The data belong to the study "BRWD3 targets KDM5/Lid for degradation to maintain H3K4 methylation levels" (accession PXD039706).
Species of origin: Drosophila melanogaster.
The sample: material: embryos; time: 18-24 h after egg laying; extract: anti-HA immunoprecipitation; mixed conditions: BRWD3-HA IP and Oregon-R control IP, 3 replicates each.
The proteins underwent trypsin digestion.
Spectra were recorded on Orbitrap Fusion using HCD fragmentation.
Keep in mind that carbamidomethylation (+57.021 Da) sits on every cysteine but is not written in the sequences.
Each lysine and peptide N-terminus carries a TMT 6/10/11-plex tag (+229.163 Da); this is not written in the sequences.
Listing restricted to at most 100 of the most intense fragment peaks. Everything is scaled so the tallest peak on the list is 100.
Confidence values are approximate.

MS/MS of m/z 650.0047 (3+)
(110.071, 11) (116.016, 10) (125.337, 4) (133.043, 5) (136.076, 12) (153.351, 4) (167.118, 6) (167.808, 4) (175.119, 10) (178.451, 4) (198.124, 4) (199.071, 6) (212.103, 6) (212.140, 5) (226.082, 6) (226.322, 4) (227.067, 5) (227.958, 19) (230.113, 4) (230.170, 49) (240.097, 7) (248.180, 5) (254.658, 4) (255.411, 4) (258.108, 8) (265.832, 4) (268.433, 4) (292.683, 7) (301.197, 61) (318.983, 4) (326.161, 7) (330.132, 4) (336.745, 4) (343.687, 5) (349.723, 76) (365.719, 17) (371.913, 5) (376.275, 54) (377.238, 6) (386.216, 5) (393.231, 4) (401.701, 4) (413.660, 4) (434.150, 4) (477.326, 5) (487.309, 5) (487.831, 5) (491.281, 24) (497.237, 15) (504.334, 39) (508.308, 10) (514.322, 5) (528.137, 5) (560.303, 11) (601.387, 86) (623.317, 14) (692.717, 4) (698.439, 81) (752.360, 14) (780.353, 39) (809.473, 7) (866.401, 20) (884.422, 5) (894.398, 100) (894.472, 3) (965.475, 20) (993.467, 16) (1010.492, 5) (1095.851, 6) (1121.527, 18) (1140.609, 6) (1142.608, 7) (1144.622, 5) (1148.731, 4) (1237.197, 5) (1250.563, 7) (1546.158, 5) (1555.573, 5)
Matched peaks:
y1: 376.275
y2: 504.334
y3: 601.387
y3^2: 301.197
y4: 698.439
y4^2: 349.723
b1: 377.238
b3: 491.281
b5: 780.353
b6: 894.398
b7: 993.467
b8: 1121.527
b9: 1250.563
y2-NH3: 487.309
y3-NH3^2: 292.683
y5-H2O: 809.473
a5: 752.360
a6: 866.401
a7: 965.475
internal QE-CO: 230.113
internal QE-H2O: 240.097
internal QE: 258.108
Imm-C(cam): 133.043
whole tag: 230.170
Potential peptides:
1. FGGCENVQEPPQK [very strong]
Calculated mass: 1946.9926 Da | Precursor mass error: -0.2 ppm | Intensity explained: 69% | Bond coverage: 10 of 12 | Organism: Drosophila melanogaster